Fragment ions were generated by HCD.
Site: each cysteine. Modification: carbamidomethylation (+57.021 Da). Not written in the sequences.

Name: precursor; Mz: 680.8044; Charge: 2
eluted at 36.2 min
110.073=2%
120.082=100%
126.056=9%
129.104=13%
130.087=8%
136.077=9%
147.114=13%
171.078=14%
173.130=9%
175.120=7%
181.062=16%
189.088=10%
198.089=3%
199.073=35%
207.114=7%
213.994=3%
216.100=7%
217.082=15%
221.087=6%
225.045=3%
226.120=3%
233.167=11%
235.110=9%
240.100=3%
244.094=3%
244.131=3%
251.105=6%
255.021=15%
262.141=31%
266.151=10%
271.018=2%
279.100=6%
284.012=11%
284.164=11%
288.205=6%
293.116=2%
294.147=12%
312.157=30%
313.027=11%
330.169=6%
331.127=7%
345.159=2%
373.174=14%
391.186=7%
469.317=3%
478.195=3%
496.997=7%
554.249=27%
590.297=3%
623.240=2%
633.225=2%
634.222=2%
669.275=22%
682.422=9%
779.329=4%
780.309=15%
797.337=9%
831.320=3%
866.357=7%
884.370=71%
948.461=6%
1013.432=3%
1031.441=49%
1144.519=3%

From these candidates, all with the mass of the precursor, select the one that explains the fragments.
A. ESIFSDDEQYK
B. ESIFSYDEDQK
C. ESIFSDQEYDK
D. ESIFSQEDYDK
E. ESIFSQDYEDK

Result: E, ESIFSQDYEDK. Matching the b and y ions to the spectrum gives 7 for A, 7 for B, 9 for C, 9 for D and 11 for E.

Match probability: 0.99
Peak labels:
120.082 immonium F
129.104 y1-H2O
130.087 y1-NH3
136.077 immonium Y
147.114 y1
189.088 a2
198.089 internal SQ-H2O
199.073 b2-H2O
207.114 internal FS-CO
216.100 internal SQ
217.082 b2
235.110 internal FS
244.094 internal QD
244.131 y2-H2O
251.105 internal DY-CO
262.141 y2
279.100 internal DY
293.116 internal YE
312.157 b3-H2O
330.169 b3
331.127 internal SQD
373.174 y3-H2O
391.186 y3
478.195 internal FSQD
554.249 y4
669.275 y5
779.329 y6-H2O
780.309 y6-NH3
797.337 y6
866.357 y7-H2O
884.370 y7
1013.432 y8-H2O
1031.441 y8
1144.519 y9